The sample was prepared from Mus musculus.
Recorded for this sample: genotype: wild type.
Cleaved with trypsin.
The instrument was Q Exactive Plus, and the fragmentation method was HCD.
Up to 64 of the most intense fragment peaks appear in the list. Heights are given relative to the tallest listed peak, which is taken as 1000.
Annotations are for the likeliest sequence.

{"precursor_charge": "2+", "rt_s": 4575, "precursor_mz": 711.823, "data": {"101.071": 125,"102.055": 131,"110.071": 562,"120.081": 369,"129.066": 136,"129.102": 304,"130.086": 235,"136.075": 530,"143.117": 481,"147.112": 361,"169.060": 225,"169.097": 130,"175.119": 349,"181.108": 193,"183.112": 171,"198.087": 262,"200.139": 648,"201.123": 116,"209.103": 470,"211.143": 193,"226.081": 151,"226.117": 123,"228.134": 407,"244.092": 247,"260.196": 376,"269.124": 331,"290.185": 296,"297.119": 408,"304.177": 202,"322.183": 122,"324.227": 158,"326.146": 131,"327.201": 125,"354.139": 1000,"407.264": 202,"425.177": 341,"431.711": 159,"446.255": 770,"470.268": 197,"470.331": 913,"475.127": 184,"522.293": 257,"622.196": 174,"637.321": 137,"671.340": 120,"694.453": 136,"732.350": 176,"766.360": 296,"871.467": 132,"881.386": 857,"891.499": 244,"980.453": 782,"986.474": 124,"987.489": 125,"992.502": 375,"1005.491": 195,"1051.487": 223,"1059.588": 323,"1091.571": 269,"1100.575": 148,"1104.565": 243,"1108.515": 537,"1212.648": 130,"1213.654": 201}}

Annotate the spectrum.
147.11: y(1)
260.20: y(2)
407.26: y(3)
522.29: y(4)
637.32: y(5)
766.36: y(6)
881.39: y(7)
980.45: y(8)
1051.49: y(9)
1108.52: y(10)
244.09: b(3)
129.10: y(1)-H2O
130.09: y(1)-NH3
169.06: b(2)-H2O
226.08: b(3)-H2O
297.12: b(4)-H2O
354.14: b(5)-H2O
425.18: b(6)-H2O
102.06: a(1)
228.13: internal GAV
475.13: internal DEDD
120.08: Imm-F

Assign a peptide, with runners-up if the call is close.
EGGAGAVDEDDFIK, 99%

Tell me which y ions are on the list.
y1, y2, y3, y4, y5, y6, y7, y8, y9 and y10.

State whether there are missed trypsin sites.
No missed sites.

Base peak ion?
That's b(5)-H2O at m/z 354.139, in other words the first 5 residues (EGGAG), charge 1+ after loss of water.

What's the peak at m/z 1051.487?
At m/z 1051.487 the ion is y(9), which denotes the last 9 residues (AVDEDDFIK), charge 1+.